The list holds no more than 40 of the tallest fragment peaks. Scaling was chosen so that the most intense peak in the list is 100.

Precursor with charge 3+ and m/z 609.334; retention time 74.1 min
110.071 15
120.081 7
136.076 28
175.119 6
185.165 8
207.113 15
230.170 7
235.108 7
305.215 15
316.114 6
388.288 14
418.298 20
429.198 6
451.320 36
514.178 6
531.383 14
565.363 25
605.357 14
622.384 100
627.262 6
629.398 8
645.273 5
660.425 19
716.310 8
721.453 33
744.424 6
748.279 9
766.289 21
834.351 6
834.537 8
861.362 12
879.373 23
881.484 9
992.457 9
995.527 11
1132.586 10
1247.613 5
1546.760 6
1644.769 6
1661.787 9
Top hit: YASEDAELLLVGNK(tmtpro) - 99%
Monoisotopic mass: 1824.9794 Da
Intensity explained: 65%
Bond coverage: 8 of 13
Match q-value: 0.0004
Observed mass: 1824.980 Da
Order taken from the database: Y1-A2, S3-E7
Ion assignments: 136.076 -> immonium Y | 207.113 -> a2 | 235.108 -> b2 | 305.215 -> intact tag | 316.114 -> internal-EDA | 429.198 -> internal-DAEL | 451.320 -> y1 | 565.363 -> y2 | 605.357 -> y3-NH3 | 622.384 -> y3 | 721.453 -> y4 | 744.424 -> y11-NH3^2+ | 748.279 -> b7-H2O | 766.289 -> b7 | 834.537 -> y5 | 861.362 -> b8-H2O | 879.373 -> b8 | 992.457 -> b9

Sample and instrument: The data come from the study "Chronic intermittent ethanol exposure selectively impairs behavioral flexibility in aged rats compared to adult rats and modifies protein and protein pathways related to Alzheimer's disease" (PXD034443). The sample was obtained from Rattus norvegicus. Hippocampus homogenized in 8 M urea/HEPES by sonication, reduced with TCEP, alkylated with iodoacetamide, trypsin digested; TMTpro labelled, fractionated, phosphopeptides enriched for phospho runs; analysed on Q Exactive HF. Sample conditions: material: hippocampus; time: young adult (8 weeks old at start); tmt mix: ethanol gavage and water gavage rats; fraction: 15. The proteins had been digested by trypsin. The data come from Q Exactive HF.